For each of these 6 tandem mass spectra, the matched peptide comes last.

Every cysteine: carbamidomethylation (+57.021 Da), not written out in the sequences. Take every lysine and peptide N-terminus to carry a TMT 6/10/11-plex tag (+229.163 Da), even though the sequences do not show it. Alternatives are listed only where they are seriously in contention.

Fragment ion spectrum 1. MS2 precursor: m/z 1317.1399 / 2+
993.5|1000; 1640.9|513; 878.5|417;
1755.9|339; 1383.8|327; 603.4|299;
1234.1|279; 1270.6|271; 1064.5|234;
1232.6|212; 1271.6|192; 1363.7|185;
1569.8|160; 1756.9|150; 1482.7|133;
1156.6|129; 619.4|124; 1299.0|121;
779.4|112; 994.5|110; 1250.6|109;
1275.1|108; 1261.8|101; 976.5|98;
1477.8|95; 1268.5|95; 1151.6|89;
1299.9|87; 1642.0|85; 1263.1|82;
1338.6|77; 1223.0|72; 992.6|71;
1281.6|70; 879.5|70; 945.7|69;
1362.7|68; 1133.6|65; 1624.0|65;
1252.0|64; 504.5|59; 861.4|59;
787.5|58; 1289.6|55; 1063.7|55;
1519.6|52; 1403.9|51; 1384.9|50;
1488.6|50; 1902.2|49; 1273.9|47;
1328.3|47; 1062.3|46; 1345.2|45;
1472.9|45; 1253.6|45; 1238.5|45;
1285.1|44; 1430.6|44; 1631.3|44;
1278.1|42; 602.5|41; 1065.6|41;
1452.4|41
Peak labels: 504.5: y2, 603.4: y3, 1156.6: y7, 1270.6: y8, 1383.8: y9, 1482.7: y10, 1569.8: y11, 1640.9: y12, 1755.9: y13, 619.4: b3, 779.4: b4, 1064.5: b7, 1151.6: b8, 1250.6: b9, 1363.7: b10, 1477.8: b11, 1253.6: y8-NH3, 602.5: b3-NH3, 861.4: b5-NH3, 1133.6: b8-H2O, 1232.6: b9-H2O, 878.5: y5 or b5, 976.5: b6-NH3 or y6-NH3, 993.5: y6 or b6, 1065.6: b7 M+1, 1271.6: y8 M+1, 1384.9: y9 M+1, 1642.0: y12 M+1, 1756.9: y13 M+1
Match: NFQCVDASVLNYDCDVQK (near certain, 99%)

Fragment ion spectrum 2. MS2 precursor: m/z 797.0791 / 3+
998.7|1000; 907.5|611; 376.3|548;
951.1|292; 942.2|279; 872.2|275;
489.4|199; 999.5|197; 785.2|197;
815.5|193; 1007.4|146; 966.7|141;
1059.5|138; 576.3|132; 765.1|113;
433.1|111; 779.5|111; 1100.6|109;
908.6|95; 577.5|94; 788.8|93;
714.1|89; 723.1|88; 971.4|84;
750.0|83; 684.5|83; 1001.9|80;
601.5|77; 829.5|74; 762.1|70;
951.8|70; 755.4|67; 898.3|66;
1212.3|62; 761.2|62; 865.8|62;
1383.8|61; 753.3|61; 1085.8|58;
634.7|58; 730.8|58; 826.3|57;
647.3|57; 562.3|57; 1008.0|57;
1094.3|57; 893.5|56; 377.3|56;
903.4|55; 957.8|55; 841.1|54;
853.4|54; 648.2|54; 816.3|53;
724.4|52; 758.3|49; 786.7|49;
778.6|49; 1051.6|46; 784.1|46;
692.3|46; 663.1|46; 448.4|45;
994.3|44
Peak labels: 376.3: y1, 489.4: y2, 576.3: y3, 647.3: y4, 966.7: y14++, 750.0: b10++, 815.5: b11++, 872.2: b12++, 907.5: b13++, 951.1: b14++, 1007.4: b15++, 942.2: b14-H2O++, 998.7: b15-H2O++, 377.3: y1 M+1
Match: VEDLCCTLYDMLASIK (very likely, 90%)

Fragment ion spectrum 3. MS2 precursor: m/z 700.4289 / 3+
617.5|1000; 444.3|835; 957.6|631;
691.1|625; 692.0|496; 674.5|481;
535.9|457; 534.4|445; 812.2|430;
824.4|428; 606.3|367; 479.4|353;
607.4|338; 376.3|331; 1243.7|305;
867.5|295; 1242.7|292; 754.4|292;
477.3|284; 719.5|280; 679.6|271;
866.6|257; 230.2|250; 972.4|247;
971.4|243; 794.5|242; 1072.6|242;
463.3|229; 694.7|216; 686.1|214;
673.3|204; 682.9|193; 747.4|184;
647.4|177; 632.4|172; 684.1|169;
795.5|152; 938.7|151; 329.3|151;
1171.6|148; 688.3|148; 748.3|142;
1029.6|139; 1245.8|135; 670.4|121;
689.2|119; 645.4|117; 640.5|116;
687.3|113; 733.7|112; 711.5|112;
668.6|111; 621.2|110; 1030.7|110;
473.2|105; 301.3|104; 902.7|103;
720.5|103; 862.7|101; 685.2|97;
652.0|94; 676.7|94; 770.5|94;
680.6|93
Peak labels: 376.3: y1, 477.3: y2, 606.3: y3, 719.5: y4, 866.6: y5, 1029.6: y6, 957.6: b4, 479.4: b4++, 535.9: b5++, 617.5: b6++, 691.1: b7++, 747.4: b8++, 812.2: b9++, 862.7: b10++, 694.7: p-H2O+++, 720.5: y4 M+1, 1030.7: y6 M+1
Match: KLQEIYFIETK (near certain, 99%)

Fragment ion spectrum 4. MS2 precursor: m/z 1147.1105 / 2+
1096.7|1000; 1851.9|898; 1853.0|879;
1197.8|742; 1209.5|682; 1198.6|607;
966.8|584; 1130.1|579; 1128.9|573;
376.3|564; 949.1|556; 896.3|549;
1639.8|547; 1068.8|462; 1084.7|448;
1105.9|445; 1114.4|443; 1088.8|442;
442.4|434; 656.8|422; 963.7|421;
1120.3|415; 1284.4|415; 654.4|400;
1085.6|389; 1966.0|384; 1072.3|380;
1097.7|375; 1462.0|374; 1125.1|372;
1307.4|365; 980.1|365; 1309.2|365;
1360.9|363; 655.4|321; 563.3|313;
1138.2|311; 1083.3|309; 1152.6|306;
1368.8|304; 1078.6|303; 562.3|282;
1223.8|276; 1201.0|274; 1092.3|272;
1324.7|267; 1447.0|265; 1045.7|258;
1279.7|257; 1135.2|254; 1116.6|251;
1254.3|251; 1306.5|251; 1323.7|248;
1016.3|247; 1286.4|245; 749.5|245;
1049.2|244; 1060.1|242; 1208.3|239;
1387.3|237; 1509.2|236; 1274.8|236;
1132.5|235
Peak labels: 376.3: y1, 1078.6: y7, 1209.5: y8, 1324.7: y9, 1639.8: y12, 1851.9: y14, 442.4: b2, 654.4: b4, 1084.7: b8, 1138.2: p-H2O++, 1085.6: b8 M+1, 1853.0: y14 M+1
Match: VIPDTLTDMVNQMTEK (very likely, 90%)

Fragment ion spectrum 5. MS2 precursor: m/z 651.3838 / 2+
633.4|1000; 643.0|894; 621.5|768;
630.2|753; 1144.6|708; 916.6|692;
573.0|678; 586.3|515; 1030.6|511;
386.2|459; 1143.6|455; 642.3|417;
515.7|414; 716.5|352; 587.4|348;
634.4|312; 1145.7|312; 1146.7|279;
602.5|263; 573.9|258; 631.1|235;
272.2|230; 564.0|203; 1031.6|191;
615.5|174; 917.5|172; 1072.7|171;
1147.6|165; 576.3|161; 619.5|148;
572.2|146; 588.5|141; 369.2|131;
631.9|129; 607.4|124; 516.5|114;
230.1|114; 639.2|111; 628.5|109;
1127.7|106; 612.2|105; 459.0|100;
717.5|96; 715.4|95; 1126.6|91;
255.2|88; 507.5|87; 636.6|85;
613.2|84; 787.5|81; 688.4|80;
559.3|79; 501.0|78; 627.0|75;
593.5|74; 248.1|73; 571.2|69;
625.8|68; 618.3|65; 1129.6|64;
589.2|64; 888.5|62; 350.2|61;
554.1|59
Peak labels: 272.2: y2, 386.2: y3, 586.3: y5, 715.4: y6, 716.5: b2, 787.5: b3, 916.6: b4, 459.0: b4++, 1030.6: b5, 1127.7: b6, 255.2: y2-NH3, 369.2: y3-NH3, 559.3: a1, 688.4: a2, 888.5: a4, 642.3: p-H2O++, 717.5: b2 M+1, 917.5: b4 M+1, 1031.6: b5 M+1
Match: KEAENPR (near certain, 99%)

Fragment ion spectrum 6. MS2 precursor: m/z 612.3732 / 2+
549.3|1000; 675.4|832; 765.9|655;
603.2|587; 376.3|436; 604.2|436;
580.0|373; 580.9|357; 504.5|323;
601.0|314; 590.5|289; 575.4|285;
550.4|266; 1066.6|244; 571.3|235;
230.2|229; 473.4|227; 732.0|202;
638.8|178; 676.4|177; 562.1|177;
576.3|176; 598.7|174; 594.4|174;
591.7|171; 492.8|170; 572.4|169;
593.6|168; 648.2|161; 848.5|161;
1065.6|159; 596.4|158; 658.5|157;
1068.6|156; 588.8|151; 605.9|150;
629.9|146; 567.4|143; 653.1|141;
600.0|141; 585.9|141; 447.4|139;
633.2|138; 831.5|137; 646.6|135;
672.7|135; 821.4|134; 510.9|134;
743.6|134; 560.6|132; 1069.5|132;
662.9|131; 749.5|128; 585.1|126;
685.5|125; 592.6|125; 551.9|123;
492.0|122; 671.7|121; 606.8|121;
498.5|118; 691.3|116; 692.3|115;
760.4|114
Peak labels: 376.3: y1, 675.4: y4, 549.3: b3, 648.2: b4, 749.5: b5, 848.5: b6, 603.2: p-H2O++, 550.4: b3 M+1, 676.4: y4 M+1
Match: GFDVTVK (very likely, 90%)

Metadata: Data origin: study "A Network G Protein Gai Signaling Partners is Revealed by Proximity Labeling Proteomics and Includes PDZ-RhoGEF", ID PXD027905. Biological source: Homo sapiens. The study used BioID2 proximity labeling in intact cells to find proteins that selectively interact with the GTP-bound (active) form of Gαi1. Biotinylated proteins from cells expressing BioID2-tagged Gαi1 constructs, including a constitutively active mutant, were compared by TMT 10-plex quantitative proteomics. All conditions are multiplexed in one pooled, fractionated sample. Peptides were produced with trypsin as the protease. Acquisition details: instrument Orbitrap Fusion, fragmentation CID. Low-resolution MS/MS; allow 0.5 m/z on fragment masses.